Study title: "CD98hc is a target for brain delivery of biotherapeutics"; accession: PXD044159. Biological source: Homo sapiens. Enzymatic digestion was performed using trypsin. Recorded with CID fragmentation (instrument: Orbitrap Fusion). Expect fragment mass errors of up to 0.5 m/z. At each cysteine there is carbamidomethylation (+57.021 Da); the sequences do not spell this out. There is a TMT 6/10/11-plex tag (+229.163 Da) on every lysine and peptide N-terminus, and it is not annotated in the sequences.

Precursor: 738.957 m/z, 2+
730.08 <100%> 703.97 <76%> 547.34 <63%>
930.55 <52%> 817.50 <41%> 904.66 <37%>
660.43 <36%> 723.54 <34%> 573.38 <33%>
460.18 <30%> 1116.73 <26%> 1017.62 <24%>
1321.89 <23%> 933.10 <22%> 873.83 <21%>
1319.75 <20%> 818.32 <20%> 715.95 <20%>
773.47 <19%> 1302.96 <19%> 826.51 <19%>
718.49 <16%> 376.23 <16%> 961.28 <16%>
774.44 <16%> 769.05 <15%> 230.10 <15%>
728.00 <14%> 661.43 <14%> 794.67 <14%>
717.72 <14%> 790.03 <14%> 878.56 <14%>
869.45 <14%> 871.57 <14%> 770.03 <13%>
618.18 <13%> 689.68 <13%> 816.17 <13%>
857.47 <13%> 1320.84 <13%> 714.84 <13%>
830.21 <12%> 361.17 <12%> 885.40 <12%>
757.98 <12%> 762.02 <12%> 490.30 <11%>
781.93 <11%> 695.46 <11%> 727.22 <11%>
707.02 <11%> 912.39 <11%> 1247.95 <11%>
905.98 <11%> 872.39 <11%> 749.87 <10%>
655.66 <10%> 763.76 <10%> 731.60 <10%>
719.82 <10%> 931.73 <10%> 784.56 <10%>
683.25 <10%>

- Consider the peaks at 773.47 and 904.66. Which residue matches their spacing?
  Measured gap 131.19 versus residue mass 131.04: a match to methionine (M).

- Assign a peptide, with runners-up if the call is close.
  MVIMLIGNK
Assignment confidence: 0.99

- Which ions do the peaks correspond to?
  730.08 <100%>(prec-H2O++) 703.97 <76%>(?) 547.34 <63%>(y3)
930.55 <52%>(b6) 817.50 <41%>(b5) 904.66 <37%>(y6)
660.43 <36%>(y4) 723.54 <34%>(?) 573.38 <33%>(b3)
460.18 <30%>(b2) 1116.73 <26%>(y8) 1017.62 <24%>(y7)
1321.89 <23%>(?) 933.10 <22%>(?) 873.83 <21%>(?)
1319.75 <20%>(?) 818.32 <20%>(b5 iso1) 715.95 <20%>(?)
773.47 <19%>(y5) 1302.96 <19%>(?) 826.51 <19%>(?)
718.49 <16%>(?) 376.23 <16%>(y1) 961.28 <16%>(?)
774.44 <16%>(?) 769.05 <15%>(?) 230.10 <15%>(?)
728.00 <14%>(?) 661.43 <14%>(y4 iso1) 794.67 <14%>(?)
717.72 <14%>(?) 790.03 <14%>(?) 878.56 <14%>(?)
869.45 <14%>(?) 871.57 <14%>(?) 770.03 <13%>(?)
618.18 <13%>(?) 689.68 <13%>(?) 816.17 <13%>(?)
857.47 <13%>(?) 1320.84 <13%>(?) 714.84 <13%>(?)
830.21 <12%>(?) 361.17 <12%>(b1) 885.40 <12%>(?)
757.98 <12%>(?) 762.02 <12%>(?) 490.30 <11%>(y2)
781.93 <11%>(?) 695.46 <11%>(?) 727.22 <11%>(?)
707.02 <11%>(?) 912.39 <11%>(?) 1247.95 <11%>(?)
905.98 <11%>(?) 872.39 <11%>(?) 749.87 <10%>(?)
655.66 <10%>(?) 763.76 <10%>(?) 731.60 <10%>(?)
719.82 <10%>(?) 931.73 <10%>(b6 iso1) 784.56 <10%>(?)
683.25 <10%>(?)

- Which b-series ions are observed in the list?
  b1, b2, b3, b5 and b6.

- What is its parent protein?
  Ras-related protein Rab-2A (RAB2A, P61019), residues 112 to 120; it is shared, with other genes numbering 1.

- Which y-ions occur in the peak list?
  y1, y2, y3, y4, y5, y6, y7 and y8.

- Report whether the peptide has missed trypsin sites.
  Zero missed sites.